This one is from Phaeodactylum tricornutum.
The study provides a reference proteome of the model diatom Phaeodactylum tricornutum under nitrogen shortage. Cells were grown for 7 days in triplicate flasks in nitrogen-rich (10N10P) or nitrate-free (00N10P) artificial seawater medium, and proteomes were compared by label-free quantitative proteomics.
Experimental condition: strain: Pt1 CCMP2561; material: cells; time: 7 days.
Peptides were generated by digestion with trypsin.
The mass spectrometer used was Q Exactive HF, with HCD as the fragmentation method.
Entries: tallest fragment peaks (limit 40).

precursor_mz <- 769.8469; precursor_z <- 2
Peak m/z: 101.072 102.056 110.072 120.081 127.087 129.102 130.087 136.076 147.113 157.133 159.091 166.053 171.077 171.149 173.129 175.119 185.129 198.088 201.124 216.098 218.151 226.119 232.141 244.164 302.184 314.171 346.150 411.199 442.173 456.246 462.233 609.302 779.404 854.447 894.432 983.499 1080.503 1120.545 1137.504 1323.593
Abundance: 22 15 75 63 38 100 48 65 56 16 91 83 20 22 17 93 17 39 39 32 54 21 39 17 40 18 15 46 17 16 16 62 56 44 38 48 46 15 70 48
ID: QSWGGEDAVFTEGR
Probability correct: 99%
Modified residues: none; Molecular formula: C66H95N19O24; Taxon: Phaeodactylum tricornutum; Residues the ladder does not order: Q1-S2, G5-E6, A8-V9, T11-E12
Assignments:
175.119 y1
232.141 y2
462.233 y4
609.302 y5
779.404 y7
894.432 y8
1080.503 y10
1137.504 y11
1323.593 y12
216.098 b2
198.088 b2-18
442.173 b4-17
101.072 a1
102.056 immonium E
120.081 immonium F
159.091 immonium W